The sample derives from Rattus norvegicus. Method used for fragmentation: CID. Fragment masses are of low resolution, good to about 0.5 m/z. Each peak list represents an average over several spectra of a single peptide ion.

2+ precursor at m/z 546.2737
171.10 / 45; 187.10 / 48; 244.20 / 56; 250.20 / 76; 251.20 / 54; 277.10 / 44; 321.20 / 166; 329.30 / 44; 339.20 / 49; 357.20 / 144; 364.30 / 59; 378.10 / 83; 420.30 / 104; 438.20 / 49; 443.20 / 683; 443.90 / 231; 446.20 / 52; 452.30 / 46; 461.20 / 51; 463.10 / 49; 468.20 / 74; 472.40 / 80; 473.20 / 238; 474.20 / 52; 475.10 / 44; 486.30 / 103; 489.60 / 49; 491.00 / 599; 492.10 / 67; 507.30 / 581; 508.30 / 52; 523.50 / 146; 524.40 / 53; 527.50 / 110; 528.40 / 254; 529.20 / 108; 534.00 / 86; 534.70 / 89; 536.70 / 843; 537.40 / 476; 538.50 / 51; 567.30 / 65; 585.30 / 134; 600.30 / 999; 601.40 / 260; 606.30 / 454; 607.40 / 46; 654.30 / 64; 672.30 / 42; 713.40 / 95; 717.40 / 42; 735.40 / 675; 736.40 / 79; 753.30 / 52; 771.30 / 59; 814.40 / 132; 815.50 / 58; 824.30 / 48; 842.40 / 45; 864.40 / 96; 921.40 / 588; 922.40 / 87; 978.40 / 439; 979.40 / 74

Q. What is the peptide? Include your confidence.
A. LGGEEVSVACK, 0.99

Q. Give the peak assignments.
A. y7 at 735.40, y9 at 921.40, y5 at 507.30, precursor-18^2+ at 537.40, y6 at 606.30, y10 at 978.40, y3 at 321.20, b4 at 357.20, b6 at 585.30, y4 at 420.30, b5 at 486.30, y8 at 864.40, y9 isotope at 922.40, y7 isotope at 736.40, y2 at 250.20, b5-18 at 468.20, y10 isotope at 979.40, b6-18 at 567.30, b7-18 at 654.30, b8 at 771.30, y5 isotope at 508.30, b8-18 at 753.30, y9^2+ at 461.20, b4-18 at 339.20, y6 isotope at 607.40, b9 at 842.40, b2 at 171.10, a4 at 329.30, b7 at 672.30, y7-18 at 717.40

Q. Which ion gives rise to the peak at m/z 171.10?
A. The peak at m/z 171.10 is the ion b2, which here means the first 2 residues (LG), charge 1+.

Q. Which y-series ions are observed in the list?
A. y2, y3, y4, y5, y6, y7, y8, y9 and y10.

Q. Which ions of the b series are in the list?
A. b2, b4, b5, b6, b7, b8 and b9.